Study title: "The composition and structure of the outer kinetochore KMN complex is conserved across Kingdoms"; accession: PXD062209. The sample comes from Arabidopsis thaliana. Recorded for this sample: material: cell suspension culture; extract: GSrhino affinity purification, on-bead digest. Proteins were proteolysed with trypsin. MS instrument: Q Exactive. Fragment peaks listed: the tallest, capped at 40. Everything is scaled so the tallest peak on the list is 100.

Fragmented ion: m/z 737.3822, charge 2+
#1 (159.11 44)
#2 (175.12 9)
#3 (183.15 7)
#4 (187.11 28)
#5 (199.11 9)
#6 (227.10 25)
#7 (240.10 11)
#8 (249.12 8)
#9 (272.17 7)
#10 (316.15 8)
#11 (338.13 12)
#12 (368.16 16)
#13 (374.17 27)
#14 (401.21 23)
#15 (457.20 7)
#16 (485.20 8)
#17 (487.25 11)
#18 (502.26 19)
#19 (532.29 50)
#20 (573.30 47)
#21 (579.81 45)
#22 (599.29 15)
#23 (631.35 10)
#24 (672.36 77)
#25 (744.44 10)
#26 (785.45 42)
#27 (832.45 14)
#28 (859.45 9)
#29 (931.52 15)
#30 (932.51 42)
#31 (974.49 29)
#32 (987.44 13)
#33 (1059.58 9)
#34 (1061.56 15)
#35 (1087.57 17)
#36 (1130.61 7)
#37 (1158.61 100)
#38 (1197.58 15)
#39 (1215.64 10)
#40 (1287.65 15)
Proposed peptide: SVEPEFIVATPER
ID confidence: 99%
Runners-up: none found
Mods: none; Elemental formula: C66H104N16O22; Mass error: -0.9 ppm; Intensity explained: 62%; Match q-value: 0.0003
What each peak is:
ion	m/z
a(2)	159.11
y(1)	175.12
b(2)	187.11
int. TP	199.11
int. EP	227.10
b(3)	316.15
y(3)	401.21
y(4)	502.26
y(5)	573.30
y(10)++	579.81
y(6)	672.36
y(7)	785.45
y(8)	932.51
y(9)	1061.56
y(10)	1158.61
y(11)	1287.65
Likely interfering peptide: FEPLEAGSGYEFK, 2+, precursor 737.35. Ions: b(3) 374.17, b(4) 487.25, y(9) 987.44, y(11) 1197.58